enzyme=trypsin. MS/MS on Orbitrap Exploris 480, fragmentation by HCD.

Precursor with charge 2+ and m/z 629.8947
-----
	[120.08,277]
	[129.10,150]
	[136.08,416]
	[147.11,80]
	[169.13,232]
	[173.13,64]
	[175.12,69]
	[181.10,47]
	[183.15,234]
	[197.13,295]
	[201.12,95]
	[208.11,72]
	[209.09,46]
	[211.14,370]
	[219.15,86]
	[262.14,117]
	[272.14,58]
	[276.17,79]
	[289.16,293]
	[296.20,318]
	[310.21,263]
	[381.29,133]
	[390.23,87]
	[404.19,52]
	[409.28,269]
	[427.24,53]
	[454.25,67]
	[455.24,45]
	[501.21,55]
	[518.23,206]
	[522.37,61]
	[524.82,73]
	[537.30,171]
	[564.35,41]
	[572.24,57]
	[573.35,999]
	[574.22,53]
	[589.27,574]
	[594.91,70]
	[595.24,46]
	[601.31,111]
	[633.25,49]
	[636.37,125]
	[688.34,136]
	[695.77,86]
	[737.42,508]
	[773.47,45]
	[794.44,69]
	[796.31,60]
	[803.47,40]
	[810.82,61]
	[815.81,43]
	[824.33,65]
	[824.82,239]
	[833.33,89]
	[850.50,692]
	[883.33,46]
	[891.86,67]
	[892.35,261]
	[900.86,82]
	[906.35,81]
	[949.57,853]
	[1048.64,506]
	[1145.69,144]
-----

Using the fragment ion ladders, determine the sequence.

For the precursor at m/z 629.8947 in charge state 2+, the neutral mass is 1257.775 Da.

Take water plus a proton (19.018) as the start and read the y series from the C-terminus:
y1 147.11: +128.09 = K
y2 262.14: +115.03 = D
y3 390.23: +128.09 = K
y4 537.30: +147.07 = F
y5 636.37: +99.07 = V
y6 737.42: +101.05 = T
y7 850.50: +113.08 = L/I
y8 949.57: +99.07 = V
y9 1048.64: +99.07 = V
y10 1145.69: +97.05 = P
The last y ion falls 113.09 short of MH+, which corresponds to L/I

b ladder, starting at 1.007 for a proton, read from the N-terminus:
b2 211.14: +210.13 = maybe L/I + P; order not shown
b3 310.21: +99.07 = V
b4 409.28: +99.07 = V
b5 522.37: +113.09 = L/I

The matched peptide reads LPVVITVFKDK and has a calculated mass of 1257.770 Da. The mass differences alone cannot distinguish L from I.

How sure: 99%
Marked peaks: y1 147.11, y2 262.14, y3 390.23, y4 537.30, y5 636.37, y6 737.42, y7 850.50, y8 949.57, y9 1048.64, y9++ 524.82, y10 1145.69, y10++ 573.35, b2 211.14, b3 310.21, b4 409.28, b5 522.37, y1-H2O 129.10, y10-H2O++ 564.35, a2 183.15, a4 381.29, int. PV-CO 169.13, int. TV-CO 173.13, int. PV 197.13, int. TV 201.12, int. FK 276.17, int. PVV 296.20, immonium F 120.08